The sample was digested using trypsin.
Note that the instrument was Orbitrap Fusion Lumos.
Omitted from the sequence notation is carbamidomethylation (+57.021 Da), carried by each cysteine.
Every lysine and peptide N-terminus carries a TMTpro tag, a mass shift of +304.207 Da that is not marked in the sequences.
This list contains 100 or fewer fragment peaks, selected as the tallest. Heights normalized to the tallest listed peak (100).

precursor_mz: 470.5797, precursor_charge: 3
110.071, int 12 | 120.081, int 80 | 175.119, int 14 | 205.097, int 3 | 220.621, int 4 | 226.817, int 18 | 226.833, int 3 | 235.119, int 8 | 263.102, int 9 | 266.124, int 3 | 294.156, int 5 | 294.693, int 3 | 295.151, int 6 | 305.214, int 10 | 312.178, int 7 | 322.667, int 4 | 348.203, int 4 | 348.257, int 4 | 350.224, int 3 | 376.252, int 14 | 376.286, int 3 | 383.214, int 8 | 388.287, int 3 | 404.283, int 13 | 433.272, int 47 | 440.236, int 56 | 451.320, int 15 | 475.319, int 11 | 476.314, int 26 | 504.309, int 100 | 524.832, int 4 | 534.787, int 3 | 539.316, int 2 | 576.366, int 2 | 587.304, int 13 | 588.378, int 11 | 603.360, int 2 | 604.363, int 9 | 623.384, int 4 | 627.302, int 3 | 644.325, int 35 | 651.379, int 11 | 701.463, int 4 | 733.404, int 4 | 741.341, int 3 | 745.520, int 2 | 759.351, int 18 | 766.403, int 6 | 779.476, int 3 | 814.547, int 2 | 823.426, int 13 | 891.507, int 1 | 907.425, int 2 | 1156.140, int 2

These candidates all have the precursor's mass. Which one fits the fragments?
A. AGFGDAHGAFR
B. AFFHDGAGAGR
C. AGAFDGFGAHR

C; AGAFDGFGAHR. b and y ions matched to peaks: 6 for A, 2 for B and 16 for C.

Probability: 0.99
Matched peaks: 110.071 [Imm-H] | 120.081 [Imm-F] | 175.119 [y1] | 205.097 [internal GF] | 220.621 [y4++] | 263.102 [internal FD] | 266.124 [internal GAH] | 294.156 [y5++] | 295.151 [y2-NH3] | 305.214 [intact tag] | 312.178 [y2] | 322.667 [y6++] | 348.257 [a1] | 376.252 [b1] | 383.214 [y3] | 433.272 [b2] | 440.236 [y4] | 476.314 [a3] | 504.309 [b3] | 587.304 [y5] | 623.384 [a4] | 627.302 [y6-NH3] | 644.325 [y6] | 651.379 [b4] | 741.341 [y7-H2O] | 759.351 [y7] | 766.403 [b5] | 823.426 [b6]
Probable co-eluting peptide: VAEETPHLIHK/4 at m/z 471.28, with 451.320 [y1] | 475.319 [b2] | 588.378 [y2] | 604.363 [b3] | 701.463 [y3] | 733.404 [b4] | 814.547 [y4]